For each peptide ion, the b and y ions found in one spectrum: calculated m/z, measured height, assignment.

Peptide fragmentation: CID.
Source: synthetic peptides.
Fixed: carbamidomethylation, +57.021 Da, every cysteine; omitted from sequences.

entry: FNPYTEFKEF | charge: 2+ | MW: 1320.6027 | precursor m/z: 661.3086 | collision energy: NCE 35
262.1186 ... 0.26 = b(2)
295.1288 ... 0.04 = y(2)
400.6949 ... 0.02 = y(6)++
423.2238 ... 0.08 = y(3)
482.2266 ... 0.02 = y(7)++
514.2478 ... 0.27 = b(8)++
522.2347 ... 0.07 = b(4)
530.7529 ... 0.69 = y(8)++
570.2922 ... 0.30 = y(4)
578.7691 ... 1.00 = b(9)++
587.7744 ... 0.46 = y(9)++
623.2824 ... 0.04 = b(5)
699.3348 ... 0.07 = y(5)
752.3250 ... 0.06 = b(6)
800.3825 ... 0.10 = y(6)
899.3934 ... 0.07 = b(7)
963.4458 ... 0.06 = y(7)
1027.4884 ... 0.08 = b(8)
1060.4985 ... 0.63 = y(8)
1156.5310 ... 0.11 = b(9)
1174.5415 ... 0.01 = y(9)

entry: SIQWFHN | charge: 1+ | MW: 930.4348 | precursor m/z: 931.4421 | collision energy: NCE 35
270.1197 ... 0.08 = y(2)
417.1881 ... 0.21 = y(3)
515.2612 ... 0.12 = b(4)
603.2674 ... 0.11 = y(4)
662.3297 ... 0.18 = b(5)
731.3260 ... 0.15 = y(5)
799.3886 ... 1.00 = b(6)
844.4100 ... 0.10 = y(6)

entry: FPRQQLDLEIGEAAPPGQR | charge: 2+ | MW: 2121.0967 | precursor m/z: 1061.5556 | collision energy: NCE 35
401.2296 ... 0.03 = b(3)
457.2518 ... 0.03 = y(4)
529.2881 ... 0.01 = b(4)
554.3045 ... 0.17 = y(5)
620.8379 ... 0.03 = b(10)++
625.3416 ... 0.04 = y(6)
649.3486 ... 0.03 = b(11)++
657.3467 ... 0.01 = b(5)
696.3787 ... 0.24 = y(7)
770.4308 ... 0.05 = b(6)
797.4152 ... 0.01 = y(15)++
825.4213 ... 0.04 = y(8)
833.4334 ... 0.04 = b(15)++
882.4428 ... 0.11 = y(9)
885.4577 ... 0.89 = b(7)
910.4705 ... 0.03 = b(17)++
939.4951 ... 0.37 = y(17)++
974.4998 ... 0.03 = b(18)++
988.0214 ... 0.11 = y(18)++
995.5269 ... 0.28 = y(10)
998.5418 ... 0.16 = b(8)
1124.5695 ... 0.07 = y(11)
1127.5844 ... 0.13 = b(9)
1237.6536 ... 1.00 = y(12)
1240.6685 ... 0.04 = b(10)
1297.6899 ... 0.05 = b(11)
1352.6804 ... 0.07 = y(13)
1426.7325 ... 0.20 = b(12)
1465.7645 ... 0.04 = y(14)
1497.7697 ... 0.04 = b(13)
1568.8068 ... 0.29 = b(14)
1721.8817 ... 0.07 = y(16)
1762.9122 ... 0.01 = b(16)
1877.9828 ... 0.03 = y(17)
1947.9923 ... 0.05 = b(18)